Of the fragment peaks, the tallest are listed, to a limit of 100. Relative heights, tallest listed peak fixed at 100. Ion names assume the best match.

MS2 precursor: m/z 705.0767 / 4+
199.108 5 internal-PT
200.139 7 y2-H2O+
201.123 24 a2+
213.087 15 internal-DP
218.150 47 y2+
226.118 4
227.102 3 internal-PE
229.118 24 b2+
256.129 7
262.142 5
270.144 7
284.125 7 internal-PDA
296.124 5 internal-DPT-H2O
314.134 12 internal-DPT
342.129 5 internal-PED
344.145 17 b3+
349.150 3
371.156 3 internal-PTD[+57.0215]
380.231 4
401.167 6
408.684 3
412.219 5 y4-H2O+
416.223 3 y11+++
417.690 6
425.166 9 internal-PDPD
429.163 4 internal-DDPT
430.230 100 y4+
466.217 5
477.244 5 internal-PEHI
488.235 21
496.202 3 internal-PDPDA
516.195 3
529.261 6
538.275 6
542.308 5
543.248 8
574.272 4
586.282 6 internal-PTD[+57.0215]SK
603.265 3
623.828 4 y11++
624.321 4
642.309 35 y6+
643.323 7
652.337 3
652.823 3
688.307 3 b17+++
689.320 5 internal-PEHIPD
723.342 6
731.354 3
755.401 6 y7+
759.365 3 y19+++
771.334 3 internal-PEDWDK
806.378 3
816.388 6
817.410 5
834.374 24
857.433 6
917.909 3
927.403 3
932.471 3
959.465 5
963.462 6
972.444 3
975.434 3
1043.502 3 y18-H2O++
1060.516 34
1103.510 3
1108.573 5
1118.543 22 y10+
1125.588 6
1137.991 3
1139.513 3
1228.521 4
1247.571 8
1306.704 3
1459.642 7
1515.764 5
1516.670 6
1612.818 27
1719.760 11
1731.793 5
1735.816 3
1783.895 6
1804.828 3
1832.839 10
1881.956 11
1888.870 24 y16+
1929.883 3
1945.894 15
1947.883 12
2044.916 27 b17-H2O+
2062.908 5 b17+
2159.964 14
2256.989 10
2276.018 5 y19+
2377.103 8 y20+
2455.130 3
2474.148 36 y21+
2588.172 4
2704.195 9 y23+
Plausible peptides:
  IDDPTD[+57.0215]SKPEDWDKPEHIPDPDAK, probability 0.15
  IDDPTDSKPEDWD[+57.0215]KPEHIPDPDAK, probability 0.10
  IDDPTDSKPED[+57.0215]WDKPEHIPDPDAK, probability 0.10
  IDDPTDSKPEDWDK[+57.0215]PEHIPDPDAK, probability 0.10
The peaks do not settle the modification site.
Measured neutral mass: 2816.278 Da

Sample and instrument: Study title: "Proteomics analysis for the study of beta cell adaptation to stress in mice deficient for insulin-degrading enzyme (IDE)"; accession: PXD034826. The sample analysed here came from Mus musculus. The study asks how deficiency of insulin-degrading enzyme (IDE) affects protein homeostasis and the unfolded protein response in pancreatic beta cells. Islets from three IDE knockout and three wild-type non-obese diabetic (NOD) mice were compared by label-free proteomics, each sample injected three times. Sample conditions: strain: NOD; material: pancreatic islets. The proteins were cleaved with trypsin. Note that the instrument was timsTOF. Fragment m/z values are singly charged equivalents where a charge could be assigned, and as recorded otherwise.